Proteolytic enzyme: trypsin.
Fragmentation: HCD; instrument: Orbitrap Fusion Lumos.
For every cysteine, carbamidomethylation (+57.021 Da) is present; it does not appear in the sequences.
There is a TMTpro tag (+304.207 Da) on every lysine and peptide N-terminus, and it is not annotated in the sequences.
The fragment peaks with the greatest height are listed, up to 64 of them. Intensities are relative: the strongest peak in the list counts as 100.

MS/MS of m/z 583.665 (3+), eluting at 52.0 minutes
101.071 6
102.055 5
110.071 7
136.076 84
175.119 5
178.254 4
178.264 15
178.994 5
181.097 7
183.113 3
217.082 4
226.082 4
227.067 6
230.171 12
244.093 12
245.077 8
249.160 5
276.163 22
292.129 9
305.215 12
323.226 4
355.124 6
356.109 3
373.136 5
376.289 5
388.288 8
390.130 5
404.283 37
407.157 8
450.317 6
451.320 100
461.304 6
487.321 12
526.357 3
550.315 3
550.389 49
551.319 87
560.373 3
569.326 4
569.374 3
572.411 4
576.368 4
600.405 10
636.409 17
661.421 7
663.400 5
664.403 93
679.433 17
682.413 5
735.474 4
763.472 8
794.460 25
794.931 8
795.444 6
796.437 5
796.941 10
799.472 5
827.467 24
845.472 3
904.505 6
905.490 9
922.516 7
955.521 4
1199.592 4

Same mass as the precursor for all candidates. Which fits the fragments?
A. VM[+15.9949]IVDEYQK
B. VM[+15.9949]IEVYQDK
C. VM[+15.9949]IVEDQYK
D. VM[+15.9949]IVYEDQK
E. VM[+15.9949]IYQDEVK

The answer is VM[+15.9949]IYQDEVK, option E. Match counts for b and y ions: 5 for A, 4 for B, 5 for C, 5 for D and 11 for E.

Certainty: secure, 99%
Interpreted peaks: y1 451.32; y2 550.39; y3 679.43; y4 794.46; y5 922.52; b1 404.28; b2 551.32; b3 664.40; b4 827.47; b5 955.52; b7 1199.59; y3-H2O 661.42; y5-H2O 904.51; y5-NH3 905.49; b2-CH4SO 487.32; b3-CH4SO 600.41; b4-CH4SO 763.47; a1 376.29; a3 636.41; a4 799.47; internal-DE-CO 217.08; internal-DE-H2O 227.07; internal-QD 244.09; internal-DE 245.08; internal-YQ 292.13; internal-QDE-H2O 355.12; internal-QDE 373.14; internal-YQD 407.16; imm. Q 101.07; imm. E 102.06; imm. Y 136.08; tag ion 305.22